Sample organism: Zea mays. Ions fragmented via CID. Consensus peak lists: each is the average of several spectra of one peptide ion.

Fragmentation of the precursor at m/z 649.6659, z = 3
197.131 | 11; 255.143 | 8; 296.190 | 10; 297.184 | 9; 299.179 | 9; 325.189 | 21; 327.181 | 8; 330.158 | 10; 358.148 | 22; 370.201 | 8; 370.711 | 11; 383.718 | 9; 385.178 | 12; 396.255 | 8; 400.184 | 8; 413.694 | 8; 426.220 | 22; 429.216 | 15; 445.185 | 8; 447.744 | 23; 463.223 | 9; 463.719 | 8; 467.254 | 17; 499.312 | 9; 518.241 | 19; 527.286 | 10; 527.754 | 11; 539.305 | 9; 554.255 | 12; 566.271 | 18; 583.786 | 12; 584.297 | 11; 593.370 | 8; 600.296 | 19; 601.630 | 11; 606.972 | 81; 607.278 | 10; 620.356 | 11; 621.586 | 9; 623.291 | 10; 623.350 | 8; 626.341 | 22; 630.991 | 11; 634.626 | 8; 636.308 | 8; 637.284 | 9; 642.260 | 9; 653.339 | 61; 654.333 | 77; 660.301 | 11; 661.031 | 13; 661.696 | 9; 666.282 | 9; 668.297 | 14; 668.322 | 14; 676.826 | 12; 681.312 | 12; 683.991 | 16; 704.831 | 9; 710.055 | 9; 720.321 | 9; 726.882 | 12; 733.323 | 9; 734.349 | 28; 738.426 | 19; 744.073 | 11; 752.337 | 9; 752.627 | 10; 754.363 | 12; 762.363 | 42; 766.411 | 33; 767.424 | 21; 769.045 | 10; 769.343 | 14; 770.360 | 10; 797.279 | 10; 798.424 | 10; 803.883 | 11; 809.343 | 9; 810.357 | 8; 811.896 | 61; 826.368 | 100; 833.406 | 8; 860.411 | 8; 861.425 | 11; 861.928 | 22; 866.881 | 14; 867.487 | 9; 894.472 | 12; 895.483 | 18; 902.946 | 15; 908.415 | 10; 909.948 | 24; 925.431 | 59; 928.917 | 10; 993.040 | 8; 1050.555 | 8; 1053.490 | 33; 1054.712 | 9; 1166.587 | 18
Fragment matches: 426.220 [y_3+], 539.305 [y_4+], 654.333 [y_5+], 769.343 [y_6+], 385.178 [y_6++], 826.368 [y_7+], 413.694 [y_7++], 925.431 [y_8+], 463.223 [y_8++], 1053.490 [y_9+], 1166.587 [y_10+], 583.786 [y_10++], 676.826 [y_11++], 762.363 [y_13++], 811.896 [y_14++], 861.425 [y_15++], 909.948 [y_16++], 606.972 [y_16+++], 325.189 [b_4+], 894.472 [b_9+], 636.308 [y_5-H2O+], 637.284 [y_5-NH3+], 752.337 [y_6-NH3+], 809.343 [y_7-NH3+], 908.415 [y_8-NH3+], 518.241 [y_9-H2O++], 668.322 [y_11-NH3++], 297.184 [a_4+], 296.190 [PVV internal], 358.148 [GNW internal], 370.201 [VVGN internal], 400.184 [QVGD internal], 467.254 [PVVGN internal], 527.286 [WLQV internal], 653.339 [PVVGNW internal], 463.719 [y_8++ 13C], 584.297 [y_10++ 13C], 810.357 [y_7-NH3+ 13C]
Possible peptides:
- GAPVVGNWLQVGDDLNHR: 99%
Modified residues: none | Molecular formula: C85H131N27O26 | Monoisotopic mass: 1945.9759 Da | Bonds covered: 13 of 17